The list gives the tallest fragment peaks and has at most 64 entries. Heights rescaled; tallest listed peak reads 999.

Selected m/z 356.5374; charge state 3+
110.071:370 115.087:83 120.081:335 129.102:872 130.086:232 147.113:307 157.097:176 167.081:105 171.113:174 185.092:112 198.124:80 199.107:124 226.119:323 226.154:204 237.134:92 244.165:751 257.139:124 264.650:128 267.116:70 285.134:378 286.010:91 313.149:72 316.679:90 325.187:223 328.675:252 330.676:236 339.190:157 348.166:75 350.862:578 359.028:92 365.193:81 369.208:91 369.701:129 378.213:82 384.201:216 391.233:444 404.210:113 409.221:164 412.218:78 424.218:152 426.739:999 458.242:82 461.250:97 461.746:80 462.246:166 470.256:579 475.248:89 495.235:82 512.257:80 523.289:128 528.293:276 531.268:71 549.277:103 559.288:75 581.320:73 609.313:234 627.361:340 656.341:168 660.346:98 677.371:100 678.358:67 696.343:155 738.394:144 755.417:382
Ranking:
1. KSPQVHFPK, probability 99%
Mods: none
Calculated mass: 1066.5924 Da
Precursor mass error: -1.9 ppm
Share of listed intensity explained: 83%
Protein match: Kallikrein-5 (KLK5, Q9Y337)
Location: 194-202
Taxon: Homo sapiens
Precursor neutral mass: 1066.590 Da
Assigned peaks:
| m/z | ion |
|---|---|
| 110.071 | imm(H) |
| 120.081 | imm(F) |
| 129.102 | y1-H2O |
| 130.086 | y1-NH3 |
| 147.113 | y1 |
| 157.097 | b3++ |
| 167.081 | int SP-H2O |
| 185.092 | int SP |
| 198.124 | b2-H2O |
| 199.107 | b2-NH3 |
| 226.119 | int PQ |
| 226.154 | y2-H2O |
| 237.134 | int VH |
| 244.165 | y2 |
| 257.139 | int HF-CO |
| 264.650 | y4++ |
| 285.134 | int HF |
| 313.149 | int SPQ |
| 325.187 | int PQV |
| 330.676 | b6-NH3++ |
| 339.190 | b6++ |
| 350.862 | parent-NH3+++ |
| 365.193 | int QVH |
| 369.701 | y6-NH3++ |
| 378.213 | y6++ |
| 384.201 | int VHF |
| 391.233 | y3 |
| 404.210 | b7-NH3++ |
| 412.218 | int SPQV |
| 424.218 | b4-NH3 |
| 426.739 | y7++ |
| 461.250 | b8++ |
| 461.746 | y8-NH3++ |
| 462.246 | int PQVH |
| 470.256 | y8++ |
| 523.289 | b5-NH3 |
| 528.293 | y4 |
| 609.313 | int PQVHF |
| 627.361 | y5 |
| 660.346 | b6-NH3 |
| 677.371 | b6 |
| 738.394 | y6-NH3 |
| 755.417 | y6 |

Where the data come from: Taxon: Homo sapiens. The data were collected using HCD fragmentation.